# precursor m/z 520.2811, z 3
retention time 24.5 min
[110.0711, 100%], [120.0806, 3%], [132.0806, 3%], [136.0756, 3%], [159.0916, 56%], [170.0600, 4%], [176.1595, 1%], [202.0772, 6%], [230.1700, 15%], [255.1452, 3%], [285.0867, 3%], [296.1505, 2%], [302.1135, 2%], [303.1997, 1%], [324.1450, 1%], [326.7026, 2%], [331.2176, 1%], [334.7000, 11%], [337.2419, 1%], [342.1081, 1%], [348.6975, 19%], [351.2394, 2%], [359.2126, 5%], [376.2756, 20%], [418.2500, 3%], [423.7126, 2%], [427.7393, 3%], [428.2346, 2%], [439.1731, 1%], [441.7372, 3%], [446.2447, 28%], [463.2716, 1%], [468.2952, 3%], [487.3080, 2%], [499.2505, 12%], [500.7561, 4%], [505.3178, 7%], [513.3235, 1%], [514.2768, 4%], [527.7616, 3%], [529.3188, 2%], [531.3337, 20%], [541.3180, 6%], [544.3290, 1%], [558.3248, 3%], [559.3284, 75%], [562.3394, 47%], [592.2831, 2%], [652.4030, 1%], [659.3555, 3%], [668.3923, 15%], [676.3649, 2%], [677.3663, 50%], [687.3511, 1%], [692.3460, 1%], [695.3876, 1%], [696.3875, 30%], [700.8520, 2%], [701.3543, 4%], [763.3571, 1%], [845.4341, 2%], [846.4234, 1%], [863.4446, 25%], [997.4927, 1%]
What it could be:
#1 (+229.16)-ESLHWDGEK(+229.16)	99%
Elemental formula: C64[13C]8H109N15[15N]2O21 | Calculated monoisotopic mass: 1557.8193 Da | Mass error: +1.4 ppm | Bond coverage: 8 of 8 | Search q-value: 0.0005 | Measured neutral mass: 1557.821 Da | Order not shown by the fragments: none
Peak assignments:
ion	m/z
y1	376.2756
y2	505.3178
y3	562.3394
y4	677.3663
y5	863.4446
y6(2+)	500.7561
b1	359.2126
b2	446.2447
b3	559.3284
b4	696.3875
b4(2+)	348.6975
b5(2+)	441.7372
b6	997.4927
b6(2+)	499.2505
b7(2+)	527.7616
b8(2+)	592.2831
y2-18	487.3080
y3-18	544.3290
y4-18	659.3555
y5-18	845.4341
y5-17	846.4234
y5-17(2+)	423.7126
b2-18	428.2346
b3-18	541.3180
a1	331.2176
a2	418.2500
a3	531.3337
a4	668.3923
precursor-18(3+)	514.2768
int(HW-28)	296.1505
int(WD)	302.1135
int(HW)	324.1450
int(HWD)	439.1731
imm. H	110.0711
imm. W	159.0916
cleaved tag	230.1700

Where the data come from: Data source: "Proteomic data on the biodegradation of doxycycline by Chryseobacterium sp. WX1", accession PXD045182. The material is from Chryseobacterium sp. P567. Protease used: trypsin. Mass spectrometer Orbitrap Exploris 480, fragmentation HCD.